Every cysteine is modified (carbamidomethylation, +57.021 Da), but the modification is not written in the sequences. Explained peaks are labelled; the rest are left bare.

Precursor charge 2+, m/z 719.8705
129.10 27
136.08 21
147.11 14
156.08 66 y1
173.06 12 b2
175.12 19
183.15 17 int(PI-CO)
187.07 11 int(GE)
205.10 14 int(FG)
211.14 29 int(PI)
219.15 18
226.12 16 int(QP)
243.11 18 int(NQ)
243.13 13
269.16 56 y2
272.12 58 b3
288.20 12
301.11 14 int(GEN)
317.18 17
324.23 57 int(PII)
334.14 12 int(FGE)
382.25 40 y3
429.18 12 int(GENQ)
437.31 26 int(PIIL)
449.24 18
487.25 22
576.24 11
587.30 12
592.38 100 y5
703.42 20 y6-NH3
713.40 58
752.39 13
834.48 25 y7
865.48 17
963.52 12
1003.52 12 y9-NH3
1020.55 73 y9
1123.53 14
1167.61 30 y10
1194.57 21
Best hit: GDVFGENQPIILH (confident, 99%)
Mods: none
Calculated monoisotopic mass: 1437.7252 Da
Error: +0.8 ppm
Matched intensity: 68%
Cleavages seen: 8 of 12
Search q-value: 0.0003
Source protein: Malate dehydrogenase (g.25385, A0A1B6GDQ8)
Location: 27-39
Cleavage: one end was not made by the enzyme
Order not shown by the fragments: G1-D2, G5-E6, N7-Q8, P9-I10

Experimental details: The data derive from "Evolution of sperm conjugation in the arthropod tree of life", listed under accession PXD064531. The proteins were cleaved with trypsin. Analysis was carried out on Orbitrap Fusion Lumos.